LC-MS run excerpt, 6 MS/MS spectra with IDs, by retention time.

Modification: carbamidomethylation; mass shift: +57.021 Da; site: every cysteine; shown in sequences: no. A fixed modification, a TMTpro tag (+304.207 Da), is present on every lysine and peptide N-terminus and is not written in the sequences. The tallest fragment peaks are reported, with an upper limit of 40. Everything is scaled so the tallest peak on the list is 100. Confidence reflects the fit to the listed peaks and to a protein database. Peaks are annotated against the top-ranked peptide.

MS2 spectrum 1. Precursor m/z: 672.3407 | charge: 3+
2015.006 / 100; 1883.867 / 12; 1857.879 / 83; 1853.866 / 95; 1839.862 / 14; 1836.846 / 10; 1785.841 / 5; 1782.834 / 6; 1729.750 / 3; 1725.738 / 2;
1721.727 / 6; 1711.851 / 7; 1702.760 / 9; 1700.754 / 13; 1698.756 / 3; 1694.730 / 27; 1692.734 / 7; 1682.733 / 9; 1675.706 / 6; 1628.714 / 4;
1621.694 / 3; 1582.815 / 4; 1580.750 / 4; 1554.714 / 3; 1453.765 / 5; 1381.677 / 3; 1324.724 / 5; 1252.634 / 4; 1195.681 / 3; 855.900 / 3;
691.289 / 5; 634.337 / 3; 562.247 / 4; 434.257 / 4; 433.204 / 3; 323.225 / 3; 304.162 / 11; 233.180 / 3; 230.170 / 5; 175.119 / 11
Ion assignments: 175.119 -> y1 | 304.162 -> y2 | 433.204 -> y3 | 434.257 -> b1 | 562.247 -> y4 | 634.337 -> b3 | 691.289 -> y5 | 1195.681 -> b5 | 1252.634 -> y7 | 1324.724 -> b6 | 1381.677 -> y8 | 1453.765 -> b7 | 1582.815 -> b8 | 1711.851 -> b9 | 2015.006 -> precursor
Candidate sequences:
* EAEEKEEEEER | 90%
Matched intensity: 34%
Source protein: SH3 domain-binding protein 5 (Sh3bp5, Q91Y80)

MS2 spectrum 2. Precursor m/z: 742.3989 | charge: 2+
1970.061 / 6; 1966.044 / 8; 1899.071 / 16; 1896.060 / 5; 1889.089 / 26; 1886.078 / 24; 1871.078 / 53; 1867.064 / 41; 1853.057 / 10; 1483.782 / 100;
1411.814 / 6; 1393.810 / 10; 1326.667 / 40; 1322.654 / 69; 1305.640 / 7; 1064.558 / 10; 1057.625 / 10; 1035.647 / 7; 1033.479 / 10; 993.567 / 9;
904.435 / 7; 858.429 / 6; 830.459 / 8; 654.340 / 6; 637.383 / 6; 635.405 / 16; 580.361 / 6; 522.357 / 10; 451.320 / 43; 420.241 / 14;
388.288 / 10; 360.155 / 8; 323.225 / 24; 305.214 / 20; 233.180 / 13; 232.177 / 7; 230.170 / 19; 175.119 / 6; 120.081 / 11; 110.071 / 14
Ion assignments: 120.081 -> imm(F) | 305.214 -> intact tag | 420.241 -> b1 | 451.320 -> y1 | 580.361 -> y2 | 654.340 -> b3 | 830.459 -> y4 | 904.435 -> b5 | 1033.479 -> b6 | 1064.558 -> y6 | 1483.782 -> precursor
Candidate sequences:
* DSFSYEK | 95%
Matched intensity: 33%
Source protein: Attractin-like protein 1 (Atrnl1, A0A8I5Y1Z3)

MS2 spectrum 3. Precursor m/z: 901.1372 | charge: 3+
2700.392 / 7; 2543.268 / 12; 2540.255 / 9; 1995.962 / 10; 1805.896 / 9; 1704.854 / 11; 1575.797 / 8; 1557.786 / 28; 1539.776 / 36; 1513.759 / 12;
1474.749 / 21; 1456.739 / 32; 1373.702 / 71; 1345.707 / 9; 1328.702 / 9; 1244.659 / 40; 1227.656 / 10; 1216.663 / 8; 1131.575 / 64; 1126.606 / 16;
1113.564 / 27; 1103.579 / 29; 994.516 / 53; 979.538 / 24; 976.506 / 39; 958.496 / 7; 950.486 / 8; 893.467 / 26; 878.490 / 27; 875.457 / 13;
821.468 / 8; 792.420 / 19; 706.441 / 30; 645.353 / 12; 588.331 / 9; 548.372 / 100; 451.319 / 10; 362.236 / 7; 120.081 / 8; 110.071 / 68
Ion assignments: 110.071 -> imm(H) | 120.081 -> imm(F) | 362.236 -> b1 | 451.319 -> y1 | 548.372 -> y2 | 588.331 -> b3 | 645.353 -> b4 | 706.441 -> y4 | 792.420 -> b5 | 821.468 -> y5 | 875.457 -> b6-H2O | 878.490 -> y6 | 893.467 -> b6 | 976.506 -> b7-H2O | 979.538 -> y7 | 994.516 -> b7 | 1103.579 -> a8 | 1113.564 -> b8-H2O | 1126.606 -> y8 | 1131.575 -> b8 | 1216.663 -> a9 | 1227.656 -> y9 | 1244.659 -> b9 | 1328.702 -> y10 | 1345.707 -> a10 | 1373.702 -> b10 | 1456.739 -> b11-H2O | 1474.749 -> b11 | 1557.786 -> b12-H2O | 1575.797 -> b12 | 1704.854 -> b13-H2O | 1805.896 -> b14-H2O | 1995.962 -> b16
Candidate sequences:
* GPEGFTTHLETTFTGDGTPK | 99%
Matched intensity: 90%
Source protein: Nitric oxide synthase 1 (Nos1, P29476)

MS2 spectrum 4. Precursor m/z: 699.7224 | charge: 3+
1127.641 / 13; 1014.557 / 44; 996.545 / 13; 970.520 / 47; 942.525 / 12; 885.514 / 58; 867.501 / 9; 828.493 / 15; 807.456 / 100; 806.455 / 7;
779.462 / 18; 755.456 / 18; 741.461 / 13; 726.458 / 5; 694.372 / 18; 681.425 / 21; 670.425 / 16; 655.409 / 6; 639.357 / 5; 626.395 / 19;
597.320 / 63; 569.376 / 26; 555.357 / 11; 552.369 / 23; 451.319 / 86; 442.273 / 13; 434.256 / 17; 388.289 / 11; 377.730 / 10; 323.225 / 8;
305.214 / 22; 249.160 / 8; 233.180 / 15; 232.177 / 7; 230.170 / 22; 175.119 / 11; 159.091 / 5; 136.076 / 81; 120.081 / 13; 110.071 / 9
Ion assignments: 136.076 -> imm(Y) | 175.119 -> y1 | 305.214 -> intact tag | 434.256 -> b1 | 569.376 -> y5 | 597.320 -> b2 | 670.425 -> y6 | 694.372 -> b3 | 741.461 -> y7 | 779.462 -> a4 | 807.456 -> b4 | 828.493 -> y8 | 867.501 -> y9-H2O | 885.514 -> y9 | 942.525 -> a5 | 970.520 -> b5 | 996.545 -> y10-H2O | 1014.557 -> y10 | 1127.641 -> y11
Candidate sequences:
* EYPLYIEGSATPVVVR | 99%
Matched intensity: 65%

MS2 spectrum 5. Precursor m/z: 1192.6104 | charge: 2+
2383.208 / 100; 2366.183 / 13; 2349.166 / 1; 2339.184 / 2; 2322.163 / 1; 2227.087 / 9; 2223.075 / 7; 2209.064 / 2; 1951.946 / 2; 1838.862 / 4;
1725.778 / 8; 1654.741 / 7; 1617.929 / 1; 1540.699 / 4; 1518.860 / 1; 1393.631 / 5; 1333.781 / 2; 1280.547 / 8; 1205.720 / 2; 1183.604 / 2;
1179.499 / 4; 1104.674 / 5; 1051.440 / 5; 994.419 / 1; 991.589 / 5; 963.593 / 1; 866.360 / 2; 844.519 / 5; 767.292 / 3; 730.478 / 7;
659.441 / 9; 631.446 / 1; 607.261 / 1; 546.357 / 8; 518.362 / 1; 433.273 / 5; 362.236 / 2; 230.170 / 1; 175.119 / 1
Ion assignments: 175.119 -> y1 | 362.236 -> b1 | 433.273 -> b2 | 518.362 -> a3 | 546.357 -> b3 | 607.261 -> y5 | 631.446 -> a4 | 659.441 -> b4 | 730.478 -> b5 | 767.292 -> y6 | 844.519 -> b6 | 866.360 -> y7 | 963.593 -> a7 | 991.589 -> b7 | 994.419 -> y8 | 1051.440 -> y9 | 1104.674 -> b8 | 1179.499 -> y10 | 1183.604 -> precursor-H2O++ | 1205.720 -> b9 | 1280.547 -> y11 | 1333.781 -> b10 | 1393.631 -> y12 | 1518.860 -> b12 | 1540.699 -> y13 | 1617.929 -> b13 | 1654.741 -> y14 | 1725.778 -> y15 | 1838.862 -> y16 | 1951.946 -> y17
Candidate sequences:
* GALLANFLTQGQVCCNGTR | 99%
Matched intensity: 45%
Source protein: 4-trimethylaminobutyraldehyde dehydrogenase (Aldh9a1, Q9JLJ3)

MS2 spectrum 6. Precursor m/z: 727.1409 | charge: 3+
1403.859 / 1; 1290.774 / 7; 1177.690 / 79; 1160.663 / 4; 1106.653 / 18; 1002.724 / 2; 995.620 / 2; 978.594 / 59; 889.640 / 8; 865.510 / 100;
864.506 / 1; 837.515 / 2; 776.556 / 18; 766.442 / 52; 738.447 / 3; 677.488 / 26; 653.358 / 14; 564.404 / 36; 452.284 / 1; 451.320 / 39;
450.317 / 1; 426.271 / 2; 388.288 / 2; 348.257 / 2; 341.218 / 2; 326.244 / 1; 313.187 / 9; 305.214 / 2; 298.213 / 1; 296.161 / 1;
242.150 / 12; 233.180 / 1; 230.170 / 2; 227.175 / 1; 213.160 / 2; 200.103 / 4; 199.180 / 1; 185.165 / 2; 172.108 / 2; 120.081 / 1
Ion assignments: 120.081 -> imm(F) | 172.108 -> int(QA-CO) | 185.165 -> int(LV-CO) | 199.180 -> int(LL-CO) | 200.103 -> int(QA) | 213.160 -> int(LV) | 227.175 -> int(LL) | 242.150 -> int(LQ) | 298.213 -> int(ALL) | 305.214 -> intact tag | 313.187 -> int(LQA) | 326.244 -> int(LVL) | 341.218 -> int(VLQ) | 426.271 -> int(LQAL) | 451.320 -> y1 | 452.284 -> b1 | 564.404 -> y2 | 653.358 -> b3 | 677.488 -> y3 | 738.447 -> a4 | 766.442 -> b4 | 776.556 -> y4 | 837.515 -> a5 | 865.510 -> b5 | 889.640 -> y5 | 978.594 -> b6 | 1002.724 -> y6 | 1106.653 -> b7 | 1160.663 -> b8-NH3 | 1177.690 -> b8 | 1290.774 -> b9 | 1403.859 -> b10
Candidate sequences:
* FSNLVLQALLVLLK | 99%
Matched intensity: 98%
Source protein: Vesicle-fusing ATPase (Nsf, Q9QUL6)

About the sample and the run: Organism(s): Rattus norvegicus. The sample: material: hippocampus; time: aged (70 weeks old at start); tmt mix: ethanol gavage and water gavage rats; fraction: 23. Digest: trypsin. Spectrometer: Q Exactive HF.